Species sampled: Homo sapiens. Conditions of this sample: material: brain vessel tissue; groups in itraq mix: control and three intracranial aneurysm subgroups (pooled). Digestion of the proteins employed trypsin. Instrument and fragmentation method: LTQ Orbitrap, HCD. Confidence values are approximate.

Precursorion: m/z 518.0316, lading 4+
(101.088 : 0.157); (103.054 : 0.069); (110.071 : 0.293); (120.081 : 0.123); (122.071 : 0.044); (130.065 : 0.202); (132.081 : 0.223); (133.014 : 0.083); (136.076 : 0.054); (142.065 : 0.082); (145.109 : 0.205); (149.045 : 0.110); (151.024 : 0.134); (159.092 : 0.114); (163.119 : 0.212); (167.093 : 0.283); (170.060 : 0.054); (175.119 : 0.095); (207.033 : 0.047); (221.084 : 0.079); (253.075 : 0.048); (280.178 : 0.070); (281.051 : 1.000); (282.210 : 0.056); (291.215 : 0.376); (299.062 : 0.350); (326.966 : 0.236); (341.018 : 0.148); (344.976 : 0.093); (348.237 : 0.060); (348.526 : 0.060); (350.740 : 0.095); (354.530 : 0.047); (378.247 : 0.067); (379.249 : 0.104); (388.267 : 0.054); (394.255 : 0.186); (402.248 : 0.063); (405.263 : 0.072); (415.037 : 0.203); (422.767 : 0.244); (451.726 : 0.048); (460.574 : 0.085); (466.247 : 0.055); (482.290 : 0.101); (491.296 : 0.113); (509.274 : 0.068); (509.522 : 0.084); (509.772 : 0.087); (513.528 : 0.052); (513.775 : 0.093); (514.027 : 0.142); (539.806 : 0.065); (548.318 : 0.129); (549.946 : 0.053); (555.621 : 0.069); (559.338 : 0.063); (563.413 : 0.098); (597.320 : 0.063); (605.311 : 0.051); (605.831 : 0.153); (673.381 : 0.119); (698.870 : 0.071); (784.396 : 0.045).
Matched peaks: 291.22: y(1) +K(+144.10) | 563.41: y(2) +K(+144.10) | 282.21: y(2)++ | 379.25: y(3)++ +H(+57.02) | 422.77: y(4)++ +S | 491.30: y(5)++ +H | 548.32: y(6)++ +N | 605.83: y(7)++ +D | 698.87: y(8)++ +W | 466.25: y(8)+++ | 784.40: y(10)++ +GN | 555.62: y(11)+++ +P | 405.26: b(2) +(+144.10)-IF | 559.34: b(4) +PG | 673.38: b(5) +N | 482.29: y(5)-H2O++ | 539.81: y(6)-NH3++ | 597.32: y(7)-NH3++ | 513.53: p-H2O++++ | 513.78: p-NH3++++ | 110.07: imm. H | 120.08: imm. F | 159.09: imm. W | 145.11: cleaved tag | 514.03: p-NH3++++ isotope
Proposed peptide: (+144.10)-IFPGNWDNHSH(+57.02)K(+144.10)K(+144.10) [outside chance] or (+144.10)-IFPGNWDNH(+57.02)SHK(+144.10)K(+144.10) [outside chance]
Precursor neutral mass: 2068.097 Da